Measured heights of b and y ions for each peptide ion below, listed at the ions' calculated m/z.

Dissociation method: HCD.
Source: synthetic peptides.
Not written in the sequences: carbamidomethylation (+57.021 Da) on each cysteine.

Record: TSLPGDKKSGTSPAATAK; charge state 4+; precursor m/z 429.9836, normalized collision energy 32
147.113	34	y1
189.087	39	b2
218.150	30	y2
279.666	100	y6^2+
319.198	31	y3
323.182	8	y7^2+
390.235	57	y4
461.272	62	y5
466.912	11	b15^3+
472.588	65	y15^3+
558.325	76	y6
573.828	9	y12^2+
659.852	16	y14^2+
699.367	17	b7
699.865	8	b15^2+
708.378	53	y15^2+
890.458	11	y10
1018.553	7	y11

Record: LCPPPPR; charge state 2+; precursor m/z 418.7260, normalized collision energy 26
175.119	1	y1
233.642	7	y4^2+
272.172	1	y2
274.122	26	b2
282.169	85	y5^2+
362.184	4	y6^2+
369.224	5	y3
371.175	1	b3
466.277	10	y4
563.330	100	y5

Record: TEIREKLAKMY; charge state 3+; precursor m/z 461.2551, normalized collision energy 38
182.081	100	y1
231.098	42	b2
250.645	2	b4^2+
313.122	39	y2
313.173	9	y5^2+
435.756	10	b7^2+
441.217	21	y3
500.283	15	b4
512.254	19	y4
519.792	5	y8^2+
535.322	14	b9^2+
576.334	21	y9^2+
600.842	6	b10^2+
625.338	4	y5
629.325	11	b5
640.855	13	y10^2+
753.433	3	y6
757.420	34	b6
870.504	15	b7
941.541	23	b8

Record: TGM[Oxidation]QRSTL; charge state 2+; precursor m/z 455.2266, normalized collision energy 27
132.102	52	y1
159.076	43	b2
233.150	23	y2
295.639	9	b5^2+
306.112	12	b3
320.182	5	y3
339.155	18	b6^2+
376.192	34	y6^2+
389.679	16	b7^2+
404.703	20	y7^2+
434.170	4	b4
476.283	32	y4
590.271	17	b5
604.341	100	y5
677.304	31	b6
751.377	63	y6
778.351	33	b7
808.398	60	y7

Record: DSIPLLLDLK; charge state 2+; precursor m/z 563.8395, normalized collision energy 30
147.113	3	y1
203.066	9	b2
260.197	10	y2
316.150	2	b3
375.224	5	y3
406.268	37	y7^2+
413.203	1	b4
462.810	3	y8^2+
488.308	6	y4
506.326	2	y9^2+
601.392	11	y5
714.476	6	y6
811.529	100	y7
924.613	2	y8

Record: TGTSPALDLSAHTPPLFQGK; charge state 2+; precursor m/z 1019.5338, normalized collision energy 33
147.113	8	y1
159.076	3	b2
204.134	12	y2
260.124	2	b3
332.193	12	y3
479.261	11	y4
515.246	6	b6
689.398	10	y6
743.357	2	b8
786.451	100	y7
846.459	26	y16^2+
887.499	18	y8
889.975	5	y17^2+
1024.557	14	y9
1095.595	6	y10
1151.569	7	b12
1182.627	12	y11
1252.617	16	b13
1295.711	8	y12
1410.738	10	y13
1691.911	3	y16

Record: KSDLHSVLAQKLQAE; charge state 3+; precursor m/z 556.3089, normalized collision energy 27
148.060	92	y1
216.134	2	b2
219.098	59	y2
291.156	35	b5^2+
331.161	13	b3
334.672	83	b6^2+
347.156	14	y3
358.701	6	y6^2+
384.206	92	b7^2+
394.219	9	y7^2+
440.748	100	b8^2+
444.245	9	b4
450.761	12	y8^2+
460.240	7	y4
476.267	47	b9^2+
540.296	26	b10^2+
543.811	7	y10^2+
581.304	30	b5
588.335	33	y5
604.343	10	b11^2+
612.341	6	y11^2+
660.885	26	b12^2+
668.336	21	b6
668.883	11	y12^2+
716.394	57	y6
724.915	35	b13^2+
726.396	6	y13^2+
760.433	32	b14^2+
767.405	30	b7
769.912	37	y14^2+
787.431	85	y7
880.489	9	b8
900.515	62	y8
951.526	8	b9
999.583	8	y9
1079.584	6	b10
1086.615	7	y10

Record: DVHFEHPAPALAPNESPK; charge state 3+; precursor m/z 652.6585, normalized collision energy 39
147.113	22	y1
244.166	52	y2
331.198	30	y3
336.172	6	y6^2+
352.162	85	b3
383.169	26	b6^2+
431.696	10	b7^2+
460.240	10	y4
467.214	20	b8^2+
499.230	36	b4
512.277	5	y10^2+
515.741	3	b9^2+
574.283	8	y5
607.801	2	b11^2+
628.273	69	b5
671.336	100	y6
742.373	33	y7
765.331	72	b6
855.457	19	y8
862.384	5	b7
905.431	3	b17^2+
926.494	17	y9
933.421	8	b8
1023.547	22	y10
1101.511	3	b10
1191.637	3	y12